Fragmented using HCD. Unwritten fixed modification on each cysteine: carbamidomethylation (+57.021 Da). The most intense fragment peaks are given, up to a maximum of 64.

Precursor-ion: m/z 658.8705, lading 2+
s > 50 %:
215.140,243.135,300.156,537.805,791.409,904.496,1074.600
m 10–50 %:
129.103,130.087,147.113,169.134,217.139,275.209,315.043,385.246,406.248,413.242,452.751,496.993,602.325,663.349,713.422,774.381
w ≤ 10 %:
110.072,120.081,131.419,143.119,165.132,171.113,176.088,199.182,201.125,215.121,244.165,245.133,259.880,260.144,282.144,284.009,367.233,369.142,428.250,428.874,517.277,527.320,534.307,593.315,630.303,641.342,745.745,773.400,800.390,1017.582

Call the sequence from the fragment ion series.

The 2+ precursor at m/z 658.8705 corresponds to a neutral mass of 1315.726 Da.

Start at 19.018 (water plus a proton) and follow the y series from the C-terminus:
y1 147.113: +128.095 = K
y2 275.209: +128.096 = K
y3 406.248: +131.039 = M
y4 534.307: +128.059 = Q
y5 663.349: +129.042 = E
y6 791.409: +128.060 = Q
y7 904.496: +113.087 = L/I
y8 1017.582: +113.086 = L/I
y9 1074.600: +57.018 = G
The last y ion falls 242.13 short of MH+, which corresponds to a gap that could be E + L/I, or K + N

From a start of one proton (1.007), the b ions read from the N-terminal end:
b2 243.135: +242.128 = a gap that could be E + L/I, or K + N
b3 300.156: +57.021 = G
b4 413.242: +113.086 = L/I

Sequence with mass gaps: [gap 242.128]GLLQEQMKK. Any L could be I.

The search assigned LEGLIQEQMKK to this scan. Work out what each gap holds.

The gap of 242.128 is LE, calculated 242.127.
Total: 1315.717 Da calculated, 1315.726 Da from the precursor.

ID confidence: confident, 99%
Annotated peaks: 129.103 y1-H2O; 130.087 y1-NH3; 143.119 int. GL-CO; 147.113 y1; 171.113 int. GL; 215.140 a2; 243.135 b2; 260.144 int. MK; 275.209 y2; 282.144 b3-H2O; 300.156 b3; 385.246 a4; 406.248 y3; 413.242 b4; 452.751 y7(2+); 517.277 y4-NH3; 534.307 y4; 537.805 y9(2+); 593.315 y10-H2O(2+); 602.325 y10(2+); 663.349 y5; 773.400 y6-H2O; 774.381 y6-NH3; 791.409 y6; 904.496 y7; 1017.582 y8; 1074.600 y9